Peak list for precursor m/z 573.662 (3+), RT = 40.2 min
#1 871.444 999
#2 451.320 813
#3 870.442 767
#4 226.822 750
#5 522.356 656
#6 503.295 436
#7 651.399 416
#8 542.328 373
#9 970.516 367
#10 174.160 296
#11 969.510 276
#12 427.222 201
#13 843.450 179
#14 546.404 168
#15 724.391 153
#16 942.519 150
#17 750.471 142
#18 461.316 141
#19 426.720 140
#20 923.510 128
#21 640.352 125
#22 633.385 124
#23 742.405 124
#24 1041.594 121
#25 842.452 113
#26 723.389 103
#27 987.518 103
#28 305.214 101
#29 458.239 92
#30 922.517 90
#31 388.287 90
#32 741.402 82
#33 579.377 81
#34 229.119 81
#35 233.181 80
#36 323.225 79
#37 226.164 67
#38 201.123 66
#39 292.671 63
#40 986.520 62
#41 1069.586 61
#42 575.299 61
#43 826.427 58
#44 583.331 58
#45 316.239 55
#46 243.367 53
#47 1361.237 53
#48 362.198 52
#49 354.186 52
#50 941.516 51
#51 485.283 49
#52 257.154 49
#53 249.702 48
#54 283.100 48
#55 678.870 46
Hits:
1) RIQNAGTEVVEAK(tmtpro) 99%
Calculated monoisotopic mass: 1717.9647 Da | Explained intensity: 40% | Bonds covered: 8 of 12 | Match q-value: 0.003 | Measured neutral mass: 1717.964 Da | Residues whose order the peaks leave open: R1-A5
Peak assignments: 451.32 (y1); 870.44 (b8); 522.36 (y2); 651.40 (y3); 969.51 (b9); 750.47 (y4); 426.72 (b8-18^2); 640.35 (b6); 633.39 (y3-18); 842.45 (a8); 723.39 (b7-18); 305.21 (tag ion); 741.40 (b7); 226.16 (y1^2); 583.33 (b5); 362.20 (b7-18^2); 941.52 (a9)

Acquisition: Proteins were digested with trypsin. Run on Orbitrap Fusion Lumos.